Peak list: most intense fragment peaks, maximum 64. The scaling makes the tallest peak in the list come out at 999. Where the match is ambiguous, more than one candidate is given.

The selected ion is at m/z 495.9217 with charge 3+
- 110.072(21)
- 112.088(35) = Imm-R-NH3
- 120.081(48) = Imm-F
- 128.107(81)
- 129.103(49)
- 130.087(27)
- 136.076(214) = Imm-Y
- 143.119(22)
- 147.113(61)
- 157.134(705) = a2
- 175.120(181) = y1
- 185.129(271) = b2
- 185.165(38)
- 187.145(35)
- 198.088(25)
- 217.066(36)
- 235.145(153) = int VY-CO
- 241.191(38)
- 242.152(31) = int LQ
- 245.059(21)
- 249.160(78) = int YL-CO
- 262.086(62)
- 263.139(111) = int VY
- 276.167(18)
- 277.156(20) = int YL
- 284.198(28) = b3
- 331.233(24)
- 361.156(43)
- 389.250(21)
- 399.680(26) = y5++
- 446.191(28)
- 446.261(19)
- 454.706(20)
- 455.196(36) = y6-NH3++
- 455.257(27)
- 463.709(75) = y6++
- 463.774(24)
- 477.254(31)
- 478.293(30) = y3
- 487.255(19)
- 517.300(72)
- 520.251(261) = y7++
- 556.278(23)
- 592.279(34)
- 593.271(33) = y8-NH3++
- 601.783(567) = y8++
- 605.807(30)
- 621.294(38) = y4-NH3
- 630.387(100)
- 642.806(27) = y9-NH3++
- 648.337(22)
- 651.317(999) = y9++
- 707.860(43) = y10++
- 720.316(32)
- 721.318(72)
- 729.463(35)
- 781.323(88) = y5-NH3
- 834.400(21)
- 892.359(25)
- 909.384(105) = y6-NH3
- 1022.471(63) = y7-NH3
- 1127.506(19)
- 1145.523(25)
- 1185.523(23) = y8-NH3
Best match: AIVYLQC(cam)C(cam)FRR 99%
Mods: carbamidomethylation on C7 and carbamidomethylation on C8
Explained intensity: 77%
Backbone bonds with an ion: 8 of 10
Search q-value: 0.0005
Source protein: Unconventional myosin-Va (Myo5a, Q99104)
Position in protein: 888-898
Taxon: Mus musculus
Precursor neutral mass: 1484.743 Da
Stretches of unproven order: F9-R10

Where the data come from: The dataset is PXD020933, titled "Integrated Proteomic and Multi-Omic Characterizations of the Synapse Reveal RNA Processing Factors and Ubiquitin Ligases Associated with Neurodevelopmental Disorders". The study's record names Homo sapiens and Mus musculus. Sample conditions: material: cortex; genotype: wild type; treatment: immunoprecipitation with anti-CUL3; time: adult; extract: immunoprecipitate. The protease used was trypsin. Spectra were recorded on Q Exactive using HCD fragmentation.